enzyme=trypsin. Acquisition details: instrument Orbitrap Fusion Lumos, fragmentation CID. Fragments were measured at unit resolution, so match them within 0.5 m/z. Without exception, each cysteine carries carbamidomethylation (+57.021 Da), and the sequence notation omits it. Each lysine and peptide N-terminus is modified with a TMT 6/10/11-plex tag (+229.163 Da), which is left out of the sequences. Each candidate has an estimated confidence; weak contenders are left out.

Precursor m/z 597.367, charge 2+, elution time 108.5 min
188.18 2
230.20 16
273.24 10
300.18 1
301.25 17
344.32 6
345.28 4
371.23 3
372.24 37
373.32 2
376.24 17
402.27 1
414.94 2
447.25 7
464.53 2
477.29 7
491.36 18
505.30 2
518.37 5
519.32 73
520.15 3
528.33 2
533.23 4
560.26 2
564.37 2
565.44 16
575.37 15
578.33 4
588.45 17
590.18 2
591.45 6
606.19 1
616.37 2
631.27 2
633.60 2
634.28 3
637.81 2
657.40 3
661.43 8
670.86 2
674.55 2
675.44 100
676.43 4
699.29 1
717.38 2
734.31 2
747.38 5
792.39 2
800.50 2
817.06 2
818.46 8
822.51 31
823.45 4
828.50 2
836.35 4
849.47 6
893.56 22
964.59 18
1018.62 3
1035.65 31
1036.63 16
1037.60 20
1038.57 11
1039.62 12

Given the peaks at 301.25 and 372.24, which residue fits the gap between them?
The gap comes to 70.99. The residue that fits is alanine (A), residue mass 71.04.

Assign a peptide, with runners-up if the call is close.
- AAFPTTK: very high

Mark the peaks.
y1 376.24
y2 477.29
y3 578.33
y4 675.44
y5 822.51
y6 893.56
y6++ 447.25
b1 301.25
b2 372.24
b3 519.32
b4 616.37
b5 717.38
b6 818.46
y4-H2O 657.40
b6-H2O 800.50
a1 273.24
a2 344.32
a3 491.36
prec-H2O++ 588.45
b2 isotope 373.32
b3 isotope 520.15
y4 isotope 676.43
y5 isotope 823.45

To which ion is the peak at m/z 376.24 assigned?
m/z: 376.24 | Ion: y1 | Description: the last residue (K), charge 1+